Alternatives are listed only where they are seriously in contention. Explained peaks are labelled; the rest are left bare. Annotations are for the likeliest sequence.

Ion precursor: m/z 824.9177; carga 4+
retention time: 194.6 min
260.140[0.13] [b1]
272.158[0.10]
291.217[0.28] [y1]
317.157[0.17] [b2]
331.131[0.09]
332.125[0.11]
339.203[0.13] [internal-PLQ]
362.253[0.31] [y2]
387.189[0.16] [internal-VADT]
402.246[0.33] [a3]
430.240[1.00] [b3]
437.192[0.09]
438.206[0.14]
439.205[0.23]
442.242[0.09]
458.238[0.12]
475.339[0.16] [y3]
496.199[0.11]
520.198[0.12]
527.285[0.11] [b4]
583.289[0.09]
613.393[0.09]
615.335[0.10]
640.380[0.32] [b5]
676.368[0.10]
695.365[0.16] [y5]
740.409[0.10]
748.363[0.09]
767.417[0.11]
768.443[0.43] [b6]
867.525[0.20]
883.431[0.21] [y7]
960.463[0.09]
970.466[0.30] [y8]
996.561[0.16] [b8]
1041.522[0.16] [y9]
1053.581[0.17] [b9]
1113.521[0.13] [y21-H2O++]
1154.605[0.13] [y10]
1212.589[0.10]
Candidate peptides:
  [iTRAQ4plex]-DGIPLQVEGMSEDVADTVAALASGMC[Methylthio]ALAK[iTRAQ4plex], 99%
Modifications: an iTRAQ 4-plex tag on the N-terminus, methylthio (MMTS) blocking on C26 and an iTRAQ 4-plex tag on K30
Theoretical neutral mass: 3295.6052 Da
Precursor error: +11.1 ppm
Matched intensity: 68%
Bonds covered: 16 of 29
Source protein: Dynein regulation protein LC7 (DN052_02115, A0A2W1K4W0)
Protein positions: 25-54
Organism: Acidithiobacillus ferrooxidans
Neutral mass: 3295.642 Da

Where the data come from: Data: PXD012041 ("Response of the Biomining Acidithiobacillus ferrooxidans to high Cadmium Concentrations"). Species: Acidithiobacillus ferrooxidans ATCC 53993. Sample conditions: strain: ATCC 53993; material: cells; itraq mix: control (114), adapted to 100 mM CdSO4 (115), 60 min shock in 75 mM CdSO4 (116). Proteolytic enzyme: trypsin. MS used: TripleTOF 5600.